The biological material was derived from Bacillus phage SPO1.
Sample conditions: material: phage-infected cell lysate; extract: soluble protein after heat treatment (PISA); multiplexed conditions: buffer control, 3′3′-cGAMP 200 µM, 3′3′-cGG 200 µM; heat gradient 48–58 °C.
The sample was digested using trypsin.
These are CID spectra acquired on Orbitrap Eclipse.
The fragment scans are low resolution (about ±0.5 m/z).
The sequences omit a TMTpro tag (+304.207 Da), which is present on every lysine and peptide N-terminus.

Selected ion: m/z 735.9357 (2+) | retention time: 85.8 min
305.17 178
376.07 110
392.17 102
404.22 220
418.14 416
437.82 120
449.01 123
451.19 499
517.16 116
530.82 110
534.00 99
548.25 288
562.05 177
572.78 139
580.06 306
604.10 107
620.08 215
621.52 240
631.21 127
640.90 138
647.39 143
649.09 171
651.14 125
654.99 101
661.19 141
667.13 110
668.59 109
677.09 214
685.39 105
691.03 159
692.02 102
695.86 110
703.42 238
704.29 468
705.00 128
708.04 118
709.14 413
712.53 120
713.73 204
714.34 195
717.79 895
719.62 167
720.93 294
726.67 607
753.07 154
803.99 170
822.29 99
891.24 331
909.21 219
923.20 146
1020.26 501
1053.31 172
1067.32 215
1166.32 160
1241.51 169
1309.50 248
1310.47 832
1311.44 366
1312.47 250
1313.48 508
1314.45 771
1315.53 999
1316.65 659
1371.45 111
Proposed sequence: SGLSLEEK
P(correct): 99%
Other candidates: none in contention
Modifications: only the fixed ones; Molecular formula: C52[13C]14H113N11[15N]4O21; Precursor mass error: -1.2 ppm; Share of listed intensity explained: 23%; Precursor neutral mass: 1469.857 Da; Order taken from the database: none
What each peak is: y1 = 451.19, y2 = 580.06, y3 = 709.14, y4 = 822.29, y5 = 909.21, b1 = 392.17, b2 = 449.01, b3 = 562.05, b4 = 649.09, b6 = 891.24, b7 = 1020.26, b4-H2O = 631.21, a3 = 534.00, parent-H2O 2+ = 726.67